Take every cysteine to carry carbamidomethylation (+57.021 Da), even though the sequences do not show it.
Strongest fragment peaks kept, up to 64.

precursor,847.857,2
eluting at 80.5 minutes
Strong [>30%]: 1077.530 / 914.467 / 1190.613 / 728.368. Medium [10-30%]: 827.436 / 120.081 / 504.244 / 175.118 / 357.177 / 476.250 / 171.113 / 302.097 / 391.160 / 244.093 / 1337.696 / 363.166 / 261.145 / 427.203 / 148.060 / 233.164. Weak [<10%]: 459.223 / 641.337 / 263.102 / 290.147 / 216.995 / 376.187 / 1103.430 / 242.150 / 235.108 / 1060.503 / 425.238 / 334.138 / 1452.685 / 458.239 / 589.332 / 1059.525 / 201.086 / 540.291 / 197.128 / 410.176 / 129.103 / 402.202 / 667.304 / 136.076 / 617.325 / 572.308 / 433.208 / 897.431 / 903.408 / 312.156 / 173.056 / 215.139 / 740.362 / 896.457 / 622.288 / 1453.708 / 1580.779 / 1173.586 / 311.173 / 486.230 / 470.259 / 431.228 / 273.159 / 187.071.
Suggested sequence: DGEITEDSQQMAELE
Confidence: 90%
PTMs: none
Formula: C67H107N17O32S
Monoisotopic mass: 1693.6989 Da
Intensity explained: 7%
Bond coverage: 5 of 14
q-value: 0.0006
Protein's organism: Streptococcus mutans
Observed mass: 1693.699 Da
Residues whose order the peaks leave open: D1-G2, I4-Q10, M11-E13
Fragment matches: 302.097 b3, 261.145 y2, 148.060 y1, 1103.430 b10, 173.056 b2

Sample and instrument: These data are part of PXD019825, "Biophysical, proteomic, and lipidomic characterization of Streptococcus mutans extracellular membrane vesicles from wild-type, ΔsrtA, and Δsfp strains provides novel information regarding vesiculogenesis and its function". Sample from Streptococcus mutans serotype C. Conditions of this sample: material: cytoplasmic membrane; medium: Terleckyj defined medium; genotype: sfp deletion. Digestion was done with trypsin. MS/MS acquired on Q Exactive HF.